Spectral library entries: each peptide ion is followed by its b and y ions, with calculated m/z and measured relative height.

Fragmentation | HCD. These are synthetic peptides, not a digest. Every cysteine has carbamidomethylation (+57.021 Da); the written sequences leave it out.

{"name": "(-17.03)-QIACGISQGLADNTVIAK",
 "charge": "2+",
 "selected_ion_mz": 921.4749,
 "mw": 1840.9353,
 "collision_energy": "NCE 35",
 "mz_array": [147.113,218.150,225.123,296.160,331.234,430.302,456.191,513.213,531.350,626.297,645.393,713.329,760.420,831.457,898.409,944.541,1001.563,1216.653,1386.759],
 "intensity_array": [999,699,150,929,679,230,430,819,170,290,290,110,270,539,380,180,659,889,290],
 "label": ["y1","y2","b2","b3","y3","y4","b4","b5","y5","b6","y6","b7","y7","y8","b9","y9","y10","y12","y14"]}

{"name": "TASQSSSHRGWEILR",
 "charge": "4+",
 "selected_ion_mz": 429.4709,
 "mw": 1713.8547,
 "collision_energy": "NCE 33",
 "mz_array": [173.092,175.119,288.203,356.202,385.212,401.287,414.223,443.234,465.269,514.931,530.330,533.799,577.315,620.831,664.347,728.376,771.892,773.430],
 "intensity_array": [140,190,50,20,10,80,20,30,60,30,40,140,210,300,999,120,50,70],
 "label": ["b2","y1","y2","y8 3+","y9 3+","y3","y10 3+","y11 3+","y7 2+","y13 3+","y4","y8 2+","y9 2+","y10 2+","y11 2+","y12 2+","y13 2+","y6"]}

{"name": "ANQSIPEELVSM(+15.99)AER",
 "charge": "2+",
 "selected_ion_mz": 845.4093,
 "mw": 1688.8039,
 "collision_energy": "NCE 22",
 "mz_array": [175.119,314.146,375.199,401.178,514.262,588.782,609.266,708.334,752.869,821.419,950.461,1081.552,1176.557,1289.641,1376.673],
 "intensity_array": [10,50,20,70,270,20,70,30,40,20,10,20,999,30,30],
 "label": ["y1","b3","y3","b4","b5","y10 2+","y5","y6","y13 2+","y7","y8","b10","y10","y11","y12"]}

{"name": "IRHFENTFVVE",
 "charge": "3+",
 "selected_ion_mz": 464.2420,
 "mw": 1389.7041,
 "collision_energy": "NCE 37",
 "mz_array": [148.060,247.129,270.192,277.664,342.185,399.206,407.251,449.730,554.320,683.362,797.405,898.453,1045.521],
 "intensity_array": [999,240,130,40,190,749,170,509,120,250,280,240,210],
 "label": ["y1","y2","b2","b4 2+","b5 2+","b6 2+","b3","b7 2+","b4","b5","b6","b7","b8"]}

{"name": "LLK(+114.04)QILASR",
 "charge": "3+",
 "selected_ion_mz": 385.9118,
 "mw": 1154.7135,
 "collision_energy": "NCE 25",
 "mz_array": [175.119,223.640,227.175,235.160,262.151,280.182,299.190,333.188,355.732,446.272,465.280,469.313,521.822,559.356,597.372,687.415,710.456],
 "intensity_array": [90,60,100,10,130,10,70,999,20,769,80,70,50,170,240,50,190],
 "label": ["y1","y4 2+","b2","b3 2+","y2","y5 2+","b4 2+","y3","b5 2+","y4","y7 2+","b3","y8 2+","y5","b4","y6","b5"]}

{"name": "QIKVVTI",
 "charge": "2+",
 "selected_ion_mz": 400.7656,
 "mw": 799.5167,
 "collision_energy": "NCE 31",
 "mz_array": [132.102,233.150,242.150,335.218,370.245,469.313,559.381,568.382,669.429,672.465],
 "intensity_array": [999,899,90,70,80,240,130,120,100,20],
 "label": ["y1","y2","b2","b6 2+","b3","b4","y5","b5","b6","y6"]}

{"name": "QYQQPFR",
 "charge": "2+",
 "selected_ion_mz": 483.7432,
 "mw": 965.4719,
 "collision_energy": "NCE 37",
 "mz_array": [175.119,292.129,322.187,419.240,675.357,838.421],
 "intensity_array": [519,150,110,999,539,150],
 "label": ["y1","b2","y2","y3","y5","y6"]}

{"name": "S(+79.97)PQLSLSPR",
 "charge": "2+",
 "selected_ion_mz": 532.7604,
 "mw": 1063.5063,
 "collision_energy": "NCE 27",
 "mz_array": [175.119,265.058,272.172,359.204,393.117,400.735,449.261,472.288,506.201,559.320,593.233,672.404,800.462,897.515],
 "intensity_array": [30,40,90,160,180,20,240,130,40,589,10,999,130,10],
 "label": ["y1","b2","y2","y3","b3","y7 2+","y8 2+","y4","b4","y5","b5","y6","y7","y8"]}

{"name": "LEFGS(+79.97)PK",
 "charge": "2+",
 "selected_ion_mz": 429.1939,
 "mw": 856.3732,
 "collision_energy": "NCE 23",
 "mz_array": [147.113,243.134,244.166,308.131,390.202,411.164,468.185,615.254,744.296],
 "intensity_array": [40,529,110,20,20,10,90,999,230],
 "label": ["y1","b2","y2","y5 2+","b3","y3","y4","y5","y6"]}

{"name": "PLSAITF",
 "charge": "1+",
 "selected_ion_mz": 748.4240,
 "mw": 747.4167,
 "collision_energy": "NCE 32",
 "mz_array": [166.086,211.144,267.134,298.176,369.213,482.297,583.345],
 "intensity_array": [80,280,160,410,999,200,70],
 "label": ["y1","b2","y2","b3","b4","b5","b6"]}

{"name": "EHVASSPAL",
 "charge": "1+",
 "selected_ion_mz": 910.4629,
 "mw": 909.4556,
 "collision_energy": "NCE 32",
 "mz_array": [267.109,300.192,366.177,387.224,437.214,524.246,545.293,611.278,644.361,779.368,781.420],
 "intensity_array": [969,320,999,60,450,170,10,220,40,50,30],
 "label": ["b2","y3","b3","y4","b4","b5","y6","b6","y7","b8","y8"]}